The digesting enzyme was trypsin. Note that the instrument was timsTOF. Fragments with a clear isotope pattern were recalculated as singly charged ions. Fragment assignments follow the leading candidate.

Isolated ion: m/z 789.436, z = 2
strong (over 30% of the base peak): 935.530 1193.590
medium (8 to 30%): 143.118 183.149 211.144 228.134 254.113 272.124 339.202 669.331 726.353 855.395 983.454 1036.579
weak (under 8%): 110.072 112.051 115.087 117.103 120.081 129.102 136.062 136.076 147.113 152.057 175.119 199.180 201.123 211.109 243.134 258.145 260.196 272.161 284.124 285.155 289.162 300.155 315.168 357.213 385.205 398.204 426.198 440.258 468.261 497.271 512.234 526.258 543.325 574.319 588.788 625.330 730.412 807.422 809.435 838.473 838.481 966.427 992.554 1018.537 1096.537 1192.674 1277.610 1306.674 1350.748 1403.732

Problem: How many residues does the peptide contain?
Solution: Number of residues: 16.

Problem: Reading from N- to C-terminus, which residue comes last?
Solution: Arginine, symbol R.

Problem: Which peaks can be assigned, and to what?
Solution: 175.119 is y(1) +R, 543.325 is y(5), 838.481 is y(8) +PPT, 935.530 is y(9) +P, 1036.579 is y(10) +T, 1192.674 is y(12) +GV, 1350.748 is y(14) +GT, 228.134 is b(2) +VQ, 285.155 is b(3) +G, 211.109 is b(2)-NH3, 426.198 is b(5)-NH3, 625.330 is b(7)-H2O, 258.145 is int TGV, 272.161 is int LGT, 315.168 is int GTGV

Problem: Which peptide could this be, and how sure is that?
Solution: VQGTGVTPPPTPLGTR
Assignment confidence: very strong, 99%

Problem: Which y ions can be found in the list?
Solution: y1, y5, y8, y9, y10, y12 and y14.

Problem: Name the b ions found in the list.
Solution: b2 and b3.

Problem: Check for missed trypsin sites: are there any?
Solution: Count: 0.